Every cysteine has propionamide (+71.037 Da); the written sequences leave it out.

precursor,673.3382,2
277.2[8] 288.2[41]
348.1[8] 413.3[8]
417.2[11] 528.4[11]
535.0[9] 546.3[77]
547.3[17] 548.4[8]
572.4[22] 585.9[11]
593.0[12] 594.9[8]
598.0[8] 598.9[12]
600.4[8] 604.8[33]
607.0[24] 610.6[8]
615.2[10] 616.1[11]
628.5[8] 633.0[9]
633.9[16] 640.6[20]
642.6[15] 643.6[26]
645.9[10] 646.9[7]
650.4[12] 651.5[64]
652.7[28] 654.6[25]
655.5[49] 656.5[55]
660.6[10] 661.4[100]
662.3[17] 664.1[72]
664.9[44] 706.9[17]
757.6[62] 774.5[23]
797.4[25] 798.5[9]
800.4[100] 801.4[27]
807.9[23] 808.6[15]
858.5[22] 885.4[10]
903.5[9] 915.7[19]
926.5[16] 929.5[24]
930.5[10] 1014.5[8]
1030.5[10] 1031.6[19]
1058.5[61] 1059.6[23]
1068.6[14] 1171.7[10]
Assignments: y2 +LR (288.2), y3 +E (417.2), y4 +E (546.3), y5 +D (661.4), y6 +I (774.5), y7 +E (903.5), y8 +Q (1031.6), b5 (572.4), b7 +ID (800.4), b8 +E (929.5), b9 +E (1058.5), b10 +L (1171.7), y4-H2O (528.4), y8-NH3 (1014.5), precursor-H2O++ (664.1), y4 isotope (547.3), y5 isotope (662.3), b7 isotope (801.4), b8 isotope (930.5), b9 isotope (1059.6)
Top candidate: TGRQEIDEELR
Conf.: firm
Formula: C54H92N18O22 | Calculated monoisotopic mass: 1344.6634 Da | Mass error: -1.1 ppm | Matched intensity: 45% | Backbone bonds with an ion: 8 of 10 | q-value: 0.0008 | Stretches of unproven order: T1-R3

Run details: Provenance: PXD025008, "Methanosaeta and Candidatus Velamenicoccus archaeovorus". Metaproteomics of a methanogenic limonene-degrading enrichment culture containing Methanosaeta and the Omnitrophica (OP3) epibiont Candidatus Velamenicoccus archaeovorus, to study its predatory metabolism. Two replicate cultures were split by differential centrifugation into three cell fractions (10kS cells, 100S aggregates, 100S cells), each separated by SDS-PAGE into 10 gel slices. Experimental condition: run type: fraction series; organism: Methanosaeta and Candidatus Velamenicoccus archaeovorus (enrichment culture); material: cells; medium: methanogenic medium with limonene as carbon source; extract: 10 000 S pellet (10kS cells); fraction: gel slice 10. The protein sample was treated with trypsin for digestion. Fragment spectra were generated by CID and measured on LTQ Orbitrap Velos. Expect fragment mass errors of up to 0.5 m/z.